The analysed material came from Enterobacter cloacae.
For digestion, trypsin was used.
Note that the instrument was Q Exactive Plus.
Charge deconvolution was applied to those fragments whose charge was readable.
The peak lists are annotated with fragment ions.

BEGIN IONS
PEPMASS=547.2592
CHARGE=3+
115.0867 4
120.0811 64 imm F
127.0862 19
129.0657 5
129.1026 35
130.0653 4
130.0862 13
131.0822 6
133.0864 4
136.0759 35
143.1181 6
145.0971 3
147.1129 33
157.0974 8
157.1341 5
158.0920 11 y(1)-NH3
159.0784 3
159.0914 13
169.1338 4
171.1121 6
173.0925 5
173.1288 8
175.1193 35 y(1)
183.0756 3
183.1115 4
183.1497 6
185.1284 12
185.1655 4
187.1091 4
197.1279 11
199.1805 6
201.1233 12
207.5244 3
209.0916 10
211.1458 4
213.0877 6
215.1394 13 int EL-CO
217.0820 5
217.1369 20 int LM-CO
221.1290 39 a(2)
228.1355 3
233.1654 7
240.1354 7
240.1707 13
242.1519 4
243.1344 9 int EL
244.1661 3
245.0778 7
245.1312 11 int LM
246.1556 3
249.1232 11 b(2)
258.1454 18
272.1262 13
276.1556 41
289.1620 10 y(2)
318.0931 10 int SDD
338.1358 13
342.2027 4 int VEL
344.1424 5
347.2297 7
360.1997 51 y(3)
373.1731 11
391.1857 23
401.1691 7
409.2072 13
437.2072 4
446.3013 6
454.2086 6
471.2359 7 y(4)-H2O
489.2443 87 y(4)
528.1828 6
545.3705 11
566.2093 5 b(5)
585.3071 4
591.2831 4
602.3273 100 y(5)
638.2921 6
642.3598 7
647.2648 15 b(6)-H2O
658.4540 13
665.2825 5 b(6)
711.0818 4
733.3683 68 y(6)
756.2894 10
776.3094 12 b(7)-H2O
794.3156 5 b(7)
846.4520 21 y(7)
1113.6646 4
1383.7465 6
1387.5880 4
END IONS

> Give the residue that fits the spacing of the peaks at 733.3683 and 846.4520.
The two peaks differ by 113.0837; this matches leucine or isoleucine (L/I), residue mass 113.0841.

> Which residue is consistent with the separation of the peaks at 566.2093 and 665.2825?
The gap amounts to 99.0732; the matching residue is valine (V) at residue mass 99.0684.

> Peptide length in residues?
It has 14 residues.

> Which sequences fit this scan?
{"TFSDDVELMLEANR": "99%"}

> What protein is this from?
Argininosuccinate synthase (argG, A0AB37VFB2), residues 253 to 266.